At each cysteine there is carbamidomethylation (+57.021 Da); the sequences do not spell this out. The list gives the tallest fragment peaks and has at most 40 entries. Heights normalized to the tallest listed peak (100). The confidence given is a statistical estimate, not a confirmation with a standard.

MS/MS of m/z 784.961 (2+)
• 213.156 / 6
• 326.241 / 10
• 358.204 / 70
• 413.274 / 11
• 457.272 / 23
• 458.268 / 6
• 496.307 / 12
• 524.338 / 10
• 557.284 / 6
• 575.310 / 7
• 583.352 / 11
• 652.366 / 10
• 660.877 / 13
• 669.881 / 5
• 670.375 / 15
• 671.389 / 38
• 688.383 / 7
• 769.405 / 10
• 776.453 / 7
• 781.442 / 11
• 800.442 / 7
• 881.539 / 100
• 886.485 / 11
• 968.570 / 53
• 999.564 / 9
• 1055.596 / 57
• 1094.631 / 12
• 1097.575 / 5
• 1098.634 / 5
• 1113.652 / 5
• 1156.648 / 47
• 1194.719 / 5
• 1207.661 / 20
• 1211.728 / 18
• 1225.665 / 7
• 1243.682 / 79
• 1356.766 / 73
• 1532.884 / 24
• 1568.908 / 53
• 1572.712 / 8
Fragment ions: 358.20 is y3, 457.27 is y4, 881.54 is y8, 968.57 is y9, 1055.60 is y10, 1156.65 is y11, 1243.68 is y12, 1356.77 is y13, 213.16 is b2, 326.24 is b3, 413.27 is b4, 688.38 is b7, 999.56 is b10, 1211.73 is b12, 1225.67 is y12-H2O, 669.88 is y13-H2O^2+, 496.31 is b5-H2O, 670.38 is b7-H2O, 1094.63 is b11-H2O, 776.45 is precursor-NH3^2+, 1568.91 is precursor, 524.34 is int. PLTLV
First choice: VLISTSSPLTLVPNK
ID confidence: 99%
Chemical formula: C71H125N17O22
Intensity explained: 77%
From protein: Peptidase A1 domain-containing protein (PDIGIT_LOCUS2820, A0A9W4U7X2)
Measured neutral mass: 1567.907 Da

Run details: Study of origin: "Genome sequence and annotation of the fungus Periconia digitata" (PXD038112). The material is from Periconia digitata. Proteins were proteolysed with trypsin. Which instrument? timsTOF Pro.